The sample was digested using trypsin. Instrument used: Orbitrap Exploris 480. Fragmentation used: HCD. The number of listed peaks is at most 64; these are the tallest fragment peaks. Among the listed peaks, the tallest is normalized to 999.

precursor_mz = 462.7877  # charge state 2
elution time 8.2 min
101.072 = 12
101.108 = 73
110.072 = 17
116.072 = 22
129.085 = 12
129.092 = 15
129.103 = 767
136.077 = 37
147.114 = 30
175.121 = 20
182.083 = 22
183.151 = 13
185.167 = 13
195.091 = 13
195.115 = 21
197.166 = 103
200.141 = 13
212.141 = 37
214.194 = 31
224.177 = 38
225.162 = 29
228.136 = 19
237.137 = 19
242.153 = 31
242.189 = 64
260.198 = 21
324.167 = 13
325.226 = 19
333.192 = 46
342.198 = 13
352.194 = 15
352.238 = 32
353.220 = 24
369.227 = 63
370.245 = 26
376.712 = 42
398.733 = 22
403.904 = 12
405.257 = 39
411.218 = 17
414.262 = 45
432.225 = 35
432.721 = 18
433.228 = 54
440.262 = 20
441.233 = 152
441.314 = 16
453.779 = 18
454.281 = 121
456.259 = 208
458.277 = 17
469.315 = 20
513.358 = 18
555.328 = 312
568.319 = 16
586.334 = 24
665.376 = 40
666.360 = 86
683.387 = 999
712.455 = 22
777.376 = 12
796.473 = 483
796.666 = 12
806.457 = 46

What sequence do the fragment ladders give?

The neutral mass is 923.561 Da for the 2+ precursor at m/z 462.7877.

The y ions, taken from the C-terminus, build up from water plus a proton (19.018):
y1 116.072: +97.054 = P
y3 369.227: +253.155 = possibly P + R
y4 456.259: +87.032 = S
y5 555.328: +99.069 = V
y6 683.387: +128.059 = Q
y7 796.473: +113.086 = L/I
Step from the final y ion to the whole peptide (MH+): 128.10 = K

b ladder as read from the N-terminus, with a proton (1.007) as the base:
b2 242.189: +241.182 = possibly K + L/I
b3 370.245: +128.056 = Q
b4 469.315: +99.070 = V

So far the sequence reads KLQVS<253.155>P, with masses in place of the unread parts. Read L as L or I.

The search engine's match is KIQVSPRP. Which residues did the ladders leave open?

PR weighs 253.154, for the gap of 253.155.
Its calculated mass is 923.555 Da, and the precursor gives 923.561.

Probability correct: 0.99
Explained peaks: Q immonium (101.072) | a1 (101.108) | y1 (116.072) | internal QV-CO (200.141) | a2 (214.194) | b2-H2O (224.177) | b2-NH3 (225.162) | internal QV (228.136) | internal IQ (242.153) | b2 (242.189) | y6-H2O++ (333.192) | y6++ (342.198) | b3-H2O (352.238) | b3-NH3 (353.220) | y3 (369.227) | b3 (370.245) | b7++ (405.257) | internal VSPR (440.262) | precursor-H2O++ (453.779) | y4 (456.259) | b4 (469.315) | y5 (555.328) | y6-H2O (665.376) | y6-NH3 (666.360) | y6 (683.387) | y7 (796.473)